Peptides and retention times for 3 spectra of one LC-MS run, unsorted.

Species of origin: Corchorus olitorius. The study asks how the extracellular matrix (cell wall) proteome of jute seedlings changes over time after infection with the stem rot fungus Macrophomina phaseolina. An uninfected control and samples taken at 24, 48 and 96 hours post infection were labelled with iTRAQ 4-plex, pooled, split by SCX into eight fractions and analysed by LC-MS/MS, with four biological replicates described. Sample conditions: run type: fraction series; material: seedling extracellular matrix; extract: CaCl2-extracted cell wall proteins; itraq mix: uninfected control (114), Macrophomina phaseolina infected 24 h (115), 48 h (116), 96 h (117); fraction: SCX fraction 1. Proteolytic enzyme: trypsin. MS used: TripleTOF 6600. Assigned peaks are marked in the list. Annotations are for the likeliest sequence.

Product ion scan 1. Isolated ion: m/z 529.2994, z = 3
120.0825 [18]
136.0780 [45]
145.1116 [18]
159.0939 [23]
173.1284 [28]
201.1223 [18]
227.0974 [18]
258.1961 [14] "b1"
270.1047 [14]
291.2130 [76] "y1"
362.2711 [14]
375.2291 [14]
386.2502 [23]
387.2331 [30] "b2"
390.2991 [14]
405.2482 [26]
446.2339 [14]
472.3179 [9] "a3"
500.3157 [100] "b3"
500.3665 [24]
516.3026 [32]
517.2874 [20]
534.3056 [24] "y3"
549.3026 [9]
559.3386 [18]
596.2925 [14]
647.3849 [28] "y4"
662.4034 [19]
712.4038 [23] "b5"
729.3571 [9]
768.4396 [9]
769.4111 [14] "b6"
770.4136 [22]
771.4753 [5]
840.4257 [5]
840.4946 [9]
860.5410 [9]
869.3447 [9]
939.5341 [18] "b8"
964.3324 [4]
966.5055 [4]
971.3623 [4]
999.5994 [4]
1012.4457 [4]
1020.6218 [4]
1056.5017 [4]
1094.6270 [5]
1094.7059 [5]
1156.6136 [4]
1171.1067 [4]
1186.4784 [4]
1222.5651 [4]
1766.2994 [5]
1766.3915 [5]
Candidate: [+144.1021]-LEIPDGAVIENK[+144.1021] 0.90
Eluted at 22.8 min

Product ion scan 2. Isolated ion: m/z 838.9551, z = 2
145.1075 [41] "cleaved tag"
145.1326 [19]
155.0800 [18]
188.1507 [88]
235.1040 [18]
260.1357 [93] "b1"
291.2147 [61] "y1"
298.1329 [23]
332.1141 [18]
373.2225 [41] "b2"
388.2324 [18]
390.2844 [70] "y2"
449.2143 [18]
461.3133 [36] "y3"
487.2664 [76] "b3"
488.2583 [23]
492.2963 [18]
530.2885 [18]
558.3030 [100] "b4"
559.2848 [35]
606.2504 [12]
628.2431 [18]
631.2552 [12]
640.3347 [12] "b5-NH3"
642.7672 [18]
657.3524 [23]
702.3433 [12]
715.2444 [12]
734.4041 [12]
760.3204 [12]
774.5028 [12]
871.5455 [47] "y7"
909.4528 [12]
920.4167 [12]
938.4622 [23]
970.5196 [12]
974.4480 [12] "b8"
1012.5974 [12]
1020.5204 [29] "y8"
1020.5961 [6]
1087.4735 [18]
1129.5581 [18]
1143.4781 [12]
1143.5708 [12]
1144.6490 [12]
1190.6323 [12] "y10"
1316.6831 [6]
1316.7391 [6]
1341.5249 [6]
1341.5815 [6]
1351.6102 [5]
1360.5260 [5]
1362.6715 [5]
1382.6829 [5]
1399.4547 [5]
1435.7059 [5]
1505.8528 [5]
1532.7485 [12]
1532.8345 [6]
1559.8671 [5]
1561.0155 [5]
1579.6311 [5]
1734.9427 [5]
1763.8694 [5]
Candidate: [+144.1021]-DINAVC[+45.9877]PAELAVK[+144.1021] 0.99
Eluted at 30.2 min

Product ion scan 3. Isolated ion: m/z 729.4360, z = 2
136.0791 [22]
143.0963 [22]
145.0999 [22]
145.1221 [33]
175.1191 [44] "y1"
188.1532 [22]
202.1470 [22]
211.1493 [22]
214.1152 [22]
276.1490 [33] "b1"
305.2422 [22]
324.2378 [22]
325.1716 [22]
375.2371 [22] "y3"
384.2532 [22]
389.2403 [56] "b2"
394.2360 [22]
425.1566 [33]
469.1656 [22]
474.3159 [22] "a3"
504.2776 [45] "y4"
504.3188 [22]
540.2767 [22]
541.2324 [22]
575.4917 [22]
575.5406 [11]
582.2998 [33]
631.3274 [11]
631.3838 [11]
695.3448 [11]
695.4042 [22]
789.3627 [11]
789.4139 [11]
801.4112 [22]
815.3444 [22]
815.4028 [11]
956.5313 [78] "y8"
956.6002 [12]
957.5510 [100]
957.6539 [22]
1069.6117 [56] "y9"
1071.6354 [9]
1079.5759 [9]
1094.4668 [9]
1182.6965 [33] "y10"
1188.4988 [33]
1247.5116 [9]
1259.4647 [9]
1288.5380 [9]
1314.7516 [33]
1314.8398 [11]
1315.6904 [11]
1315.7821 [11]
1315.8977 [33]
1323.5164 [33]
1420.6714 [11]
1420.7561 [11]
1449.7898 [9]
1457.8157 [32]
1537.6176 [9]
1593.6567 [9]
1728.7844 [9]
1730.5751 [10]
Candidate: [+144.1021]-MILPIIEELSR 0.98
Eluted at 51.5 min